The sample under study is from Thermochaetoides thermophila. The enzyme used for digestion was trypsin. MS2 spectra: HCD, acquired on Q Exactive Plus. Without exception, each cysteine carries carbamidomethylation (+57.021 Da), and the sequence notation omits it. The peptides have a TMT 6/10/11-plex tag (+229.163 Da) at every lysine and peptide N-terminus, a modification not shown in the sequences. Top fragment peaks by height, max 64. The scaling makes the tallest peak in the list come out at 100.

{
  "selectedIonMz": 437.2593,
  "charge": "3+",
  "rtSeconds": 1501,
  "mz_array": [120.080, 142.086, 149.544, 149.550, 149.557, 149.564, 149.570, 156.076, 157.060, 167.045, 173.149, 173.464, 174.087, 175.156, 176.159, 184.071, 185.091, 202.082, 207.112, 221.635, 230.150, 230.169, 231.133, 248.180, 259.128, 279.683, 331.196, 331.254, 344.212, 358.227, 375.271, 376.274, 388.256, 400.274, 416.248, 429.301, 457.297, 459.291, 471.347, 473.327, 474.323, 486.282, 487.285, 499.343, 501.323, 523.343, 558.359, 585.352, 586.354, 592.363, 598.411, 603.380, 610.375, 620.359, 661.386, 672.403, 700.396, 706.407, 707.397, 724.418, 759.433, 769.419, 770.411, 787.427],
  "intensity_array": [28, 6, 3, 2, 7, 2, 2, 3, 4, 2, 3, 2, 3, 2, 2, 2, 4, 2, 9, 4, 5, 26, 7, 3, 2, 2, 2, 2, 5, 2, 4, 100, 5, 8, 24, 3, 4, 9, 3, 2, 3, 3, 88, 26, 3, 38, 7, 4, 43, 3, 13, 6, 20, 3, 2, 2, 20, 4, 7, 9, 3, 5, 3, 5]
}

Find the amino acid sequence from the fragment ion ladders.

The precursor's neutral mass is 1308.756 Da, given m/z 437.2593 and charge 3+.

y ions, from the C-terminus, starting at water plus a proton (19.018):
y1 376.274: +357.256 = K(+229.16)
y2 523.343: +147.069 = F
y3 610.375: +87.032 = S
y4 724.418: +114.043 = N
Between the last y ion and the whole peptide (MH+): 585.35 = residues not identified by this step

The b series goes from the N-terminus, and its starting value is a proton (1.007):
b1 416.248: +415.241 = W with the terminal +229.16
b2 487.285: +71.037 = A
b3 586.354: +99.069 = V
b4 700.396: +114.042 = N
b5 787.427: +87.031 = S
Mass difference, last b ion to MH+ minus H2O: 504.33 = possibly F + K(+229.16)

With a calculated mass of 1308.760 Da, WAVNSFK is the matched peptide.

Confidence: 0.99
Fragment ions: 376.274 is y1, 523.343 is y2, 610.375 is y3, 724.418 is y4, 416.248 is b1, 487.285 is b2, 586.354 is b3, 700.396 is b4, 787.427 is b5, 592.363 is y3-H2O, 706.407 is y4-H2O, 707.397 is y4-NH3, 769.419 is b5-H2O, 388.256 is a1, 459.291 is a2, 558.359 is a3, 672.403 is a4, 759.433 is a5, 174.087 is internal NS-CO, 184.071 is internal NS-H2O, 202.082 is internal NS, 120.080 is immonium F, 230.169 is intact tag